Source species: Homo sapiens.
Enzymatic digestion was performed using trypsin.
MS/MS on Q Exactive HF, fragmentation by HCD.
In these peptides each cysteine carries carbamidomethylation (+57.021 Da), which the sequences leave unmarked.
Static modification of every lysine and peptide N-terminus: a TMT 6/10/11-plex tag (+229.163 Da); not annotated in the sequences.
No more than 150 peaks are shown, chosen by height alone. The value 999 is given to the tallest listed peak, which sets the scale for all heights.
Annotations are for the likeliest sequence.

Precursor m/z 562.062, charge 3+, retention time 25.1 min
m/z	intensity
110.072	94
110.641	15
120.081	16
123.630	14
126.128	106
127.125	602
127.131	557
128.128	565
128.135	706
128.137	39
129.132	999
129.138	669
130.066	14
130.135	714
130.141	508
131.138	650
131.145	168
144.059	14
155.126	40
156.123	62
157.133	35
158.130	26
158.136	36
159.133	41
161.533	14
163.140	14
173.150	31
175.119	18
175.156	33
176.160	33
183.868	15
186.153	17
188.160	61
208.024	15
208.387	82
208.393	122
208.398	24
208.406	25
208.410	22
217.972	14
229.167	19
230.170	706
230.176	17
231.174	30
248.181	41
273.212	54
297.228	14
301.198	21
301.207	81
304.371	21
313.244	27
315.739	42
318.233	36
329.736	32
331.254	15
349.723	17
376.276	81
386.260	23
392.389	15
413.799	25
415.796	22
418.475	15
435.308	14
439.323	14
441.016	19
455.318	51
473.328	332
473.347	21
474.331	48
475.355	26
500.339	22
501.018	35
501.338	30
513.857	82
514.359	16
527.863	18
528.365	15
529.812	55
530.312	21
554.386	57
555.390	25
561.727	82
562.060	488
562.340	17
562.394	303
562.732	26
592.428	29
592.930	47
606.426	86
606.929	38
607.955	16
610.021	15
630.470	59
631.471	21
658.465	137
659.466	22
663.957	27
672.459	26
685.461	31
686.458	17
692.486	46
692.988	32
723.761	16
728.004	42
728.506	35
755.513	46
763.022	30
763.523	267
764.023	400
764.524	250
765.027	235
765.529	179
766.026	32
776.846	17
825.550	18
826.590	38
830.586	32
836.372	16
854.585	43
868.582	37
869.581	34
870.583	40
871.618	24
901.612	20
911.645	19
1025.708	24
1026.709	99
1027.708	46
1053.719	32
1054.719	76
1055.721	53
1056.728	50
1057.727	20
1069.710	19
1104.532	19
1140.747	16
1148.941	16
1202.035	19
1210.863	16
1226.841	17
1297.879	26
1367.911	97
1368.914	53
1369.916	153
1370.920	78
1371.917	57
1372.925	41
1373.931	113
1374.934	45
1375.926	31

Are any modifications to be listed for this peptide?
No, none.

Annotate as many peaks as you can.
376.276 y1, 473.328 y2, 830.586 y3, 415.796 y3(2+), 1026.709 y5, 513.857 y5(2+), 692.486 y6(2+), 301.207 b1, 658.465 b2, 329.736 b2(2+), 755.513 b3, 854.585 b4, 606.426 b5(2+), 455.318 y2-H2O, 911.645 y4-H2O, 273.212 a1, 630.470 a2, 826.590 a4, 562.060 precursor(3+), 554.386 KPV internal, 230.170 intact tag, 126.128 reporter, 127.125 reporter, 127.131 reporter, 128.128 reporter, 128.135 reporter, 128.137 reporter, 129.132 reporter, 129.138 reporter, 130.135 reporter, 130.141 reporter, 131.138 reporter, 131.145 reporter, 231.174 intact tag iso1, 474.331 y2 iso1, 514.359 y5(2+) iso1, 555.390 KPV internal iso1, 562.394 precursor(3+) iso1, 562.732 precursor(3+) iso2, 606.929 b5(2+) iso1, 631.471 a2 iso1, 659.466 b2 iso1, 692.988 y6(2+) iso1, 1027.708 y5 iso1

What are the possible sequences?
AKPVKPK (confident)